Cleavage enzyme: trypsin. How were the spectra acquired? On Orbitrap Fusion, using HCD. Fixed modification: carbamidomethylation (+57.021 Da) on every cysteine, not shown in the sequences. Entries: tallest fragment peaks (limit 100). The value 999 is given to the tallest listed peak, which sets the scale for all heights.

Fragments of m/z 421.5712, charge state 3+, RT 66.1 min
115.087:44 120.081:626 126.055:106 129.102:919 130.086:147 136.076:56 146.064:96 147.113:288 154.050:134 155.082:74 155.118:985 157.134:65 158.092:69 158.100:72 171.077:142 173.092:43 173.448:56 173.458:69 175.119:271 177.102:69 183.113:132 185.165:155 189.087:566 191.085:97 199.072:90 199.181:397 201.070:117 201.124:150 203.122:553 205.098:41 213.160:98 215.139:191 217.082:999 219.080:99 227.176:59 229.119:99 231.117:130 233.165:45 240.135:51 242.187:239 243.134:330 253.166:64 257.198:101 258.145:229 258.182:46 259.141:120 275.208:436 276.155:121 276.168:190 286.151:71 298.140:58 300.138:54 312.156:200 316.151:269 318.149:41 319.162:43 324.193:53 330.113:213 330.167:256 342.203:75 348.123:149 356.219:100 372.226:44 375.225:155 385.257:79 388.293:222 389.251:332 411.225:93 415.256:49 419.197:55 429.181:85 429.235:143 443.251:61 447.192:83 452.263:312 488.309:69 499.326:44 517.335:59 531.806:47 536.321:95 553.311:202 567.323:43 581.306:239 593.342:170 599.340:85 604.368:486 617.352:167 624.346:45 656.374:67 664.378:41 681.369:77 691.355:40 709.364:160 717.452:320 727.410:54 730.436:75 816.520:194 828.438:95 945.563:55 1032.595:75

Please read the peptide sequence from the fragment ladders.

Precursor m/z 421.5712 at 3+ works out to 1261.692 Da neutral mass.

Starting from water plus a proton (19.018), the y series reads from the C-terminus:
y1 147.113: +128.095 = K
y2 275.208: +128.095 = K
y3 388.293: +113.085 = L/I
y4 517.335: +129.042 = E
y5 604.368: +87.033 = S
y6 717.452: +113.084 = L/I
y7 816.520: +99.068 = V
y8 945.563: +129.043 = E
y9 1032.595: +87.032 = S
From the end of the y ladder to the whole peptide (MH+): 230.10 = perhaps E + T, or M + V (order unknown)

b ions: N-terminus first, starting mass one proton (1.007):
b2 231.117: +230.110 = perhaps E + T, or M + V (order unknown)
b3 318.149: +87.032 = S
b4 447.192: +129.043 = E

These steps get as far as (230.110 Da)SEVLSELKK, leaving the gaps open. Mass does not tell L from I, so L stands for either.

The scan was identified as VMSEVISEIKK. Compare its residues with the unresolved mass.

VM weighs 230.109, for the gap of 230.110.
Total: 1261.695 Da calculated, 1261.692 Da from the precursor.

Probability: 99%
Assignments:
129.102 y1-H2O
203.122 a2
604.368 y5
275.208 y2
717.452 y6
147.113 y1
316.151 int SEV
330.167 int ISE
388.293 y3
330.113 int MSE-H2O
312.156 int ISE-H2O
816.520 y7
348.123 int MSE
130.086 y1-NH3
429.235 int SEVI
231.117 b2
257.198 y2-H2O
429.181 b4-H2O
447.192 b4
1032.595 y9
342.203 int EVI
443.251 int ISEI
517.335 y4
298.140 int SEV-H2O
419.197 a4
945.563 y8
300.138 b3-H2O
324.193 int EVI-H2O
258.182 y2-NH3
499.326 y4-H2O
318.149 b3